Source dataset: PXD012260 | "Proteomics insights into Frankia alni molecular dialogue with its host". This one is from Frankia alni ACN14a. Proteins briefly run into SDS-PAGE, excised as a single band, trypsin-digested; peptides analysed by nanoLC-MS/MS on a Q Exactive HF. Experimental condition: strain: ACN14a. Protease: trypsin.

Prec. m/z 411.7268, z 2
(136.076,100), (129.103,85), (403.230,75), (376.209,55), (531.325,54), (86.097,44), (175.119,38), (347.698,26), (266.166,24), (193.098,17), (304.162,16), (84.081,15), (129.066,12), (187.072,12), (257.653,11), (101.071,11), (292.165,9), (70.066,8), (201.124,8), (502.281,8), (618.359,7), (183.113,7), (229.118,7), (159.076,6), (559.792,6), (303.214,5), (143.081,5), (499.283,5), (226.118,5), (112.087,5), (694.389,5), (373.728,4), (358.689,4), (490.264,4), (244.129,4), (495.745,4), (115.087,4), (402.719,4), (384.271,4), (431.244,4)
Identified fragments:
- 175.119: y1 +R
- 304.162: y2 +E
- 403.230: y3 +V
- 531.325: y4 +K
- 266.166: y4(2+)
- 694.389: y5 +Y
- 347.698: y5(2+)
- 376.209: y6(2+) +G
- 129.066: b2 +AG
- 257.653: y4-17(2+)
- 101.071: a2
- 402.719: p-18(2+)
- 201.124: internal VE-28
- 229.118: internal VE
- 292.165: internal YK
- 84.081: K-17 immonium
- 112.087: R-17 immonium
- 136.076: Y immonium
Best hit: AGYKVER [99%]
Modified residues: none | Calculated mass: 821.4396 Da | Intensity explained: 65% | Backbone bonds with an ion: 6 of 6 | Taxon: Frankia alni | Residues the ladder does not order: none